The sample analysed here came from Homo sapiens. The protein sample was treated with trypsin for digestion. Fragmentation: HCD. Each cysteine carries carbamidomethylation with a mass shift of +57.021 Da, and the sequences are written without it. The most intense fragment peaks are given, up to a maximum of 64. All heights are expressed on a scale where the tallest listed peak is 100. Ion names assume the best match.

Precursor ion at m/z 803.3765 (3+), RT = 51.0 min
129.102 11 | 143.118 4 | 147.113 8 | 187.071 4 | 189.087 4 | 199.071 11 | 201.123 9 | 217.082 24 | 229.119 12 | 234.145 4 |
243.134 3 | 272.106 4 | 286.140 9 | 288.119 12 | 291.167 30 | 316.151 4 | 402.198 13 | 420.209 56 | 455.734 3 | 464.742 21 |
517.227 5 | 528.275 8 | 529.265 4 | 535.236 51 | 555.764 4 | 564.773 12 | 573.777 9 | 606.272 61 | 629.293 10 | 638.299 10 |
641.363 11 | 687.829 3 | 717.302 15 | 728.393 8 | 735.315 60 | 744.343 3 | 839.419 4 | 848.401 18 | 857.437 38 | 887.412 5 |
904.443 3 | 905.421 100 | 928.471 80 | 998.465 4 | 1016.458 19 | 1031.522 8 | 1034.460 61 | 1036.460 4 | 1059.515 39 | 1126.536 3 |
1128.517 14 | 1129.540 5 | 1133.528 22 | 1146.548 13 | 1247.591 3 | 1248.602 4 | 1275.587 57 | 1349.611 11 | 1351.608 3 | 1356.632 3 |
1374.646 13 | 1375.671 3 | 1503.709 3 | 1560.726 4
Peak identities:
  129.102 y1-H2O+
  147.113 y1+
  187.071 int EG
  189.087 int SE-CO
  199.071 int SE-H2O
  201.123 int LS
  217.082 int SE
  229.119 int EV
  234.145 y2+
  243.134 int EL
  286.140 int VEG
  288.119 int SEA
  291.167 y3+
  316.151 int SEV
  402.198 y4-H2O+
  420.209 y4+
  455.734 b8-H2O++
  464.742 b8++
  517.227 y5-H2O+
  528.275 b4+
  535.236 y5+
  564.773 b10-H2O++
  573.777 b10++
  606.272 y6+
  629.293 b11-H2O++
  638.299 b11++
  641.363 b5+
  687.829 b12++
  717.302 y7-H2O+
  728.393 b6+
  735.315 y7+
  839.419 b7-H2O+
  848.401 y8+
  857.437 b7+
  887.412 y9-H2O+
  905.421 y9+
  928.471 b8+
  1016.458 y10-H2O+
  1031.522 a9+
  1034.460 y10+
  1059.515 b9+
  1133.528 y11+
  1146.548 b10+
  1247.591 a11+
  1248.602 a11+ iso1
  1275.587 b11+
  1349.611 y13+
  1374.646 b12+
  1503.709 b13+
  1560.726 b14+
Assignment: LREELSEAMSEVEGLEAN[+0.9840]EGSK, 99%
Modified residues: deamidation on N18 | Molecular formula: C98H162N26O42S | Calculated monoisotopic mass: 2407.1061 Da | Cleavages seen: 18 of 21 | Protein match: Cytohesin-2 (CYTH2, Q99418) | Protein positions: 36-57 | Neutral mass: 2407.108 Da | Order taken from the database: L1-E4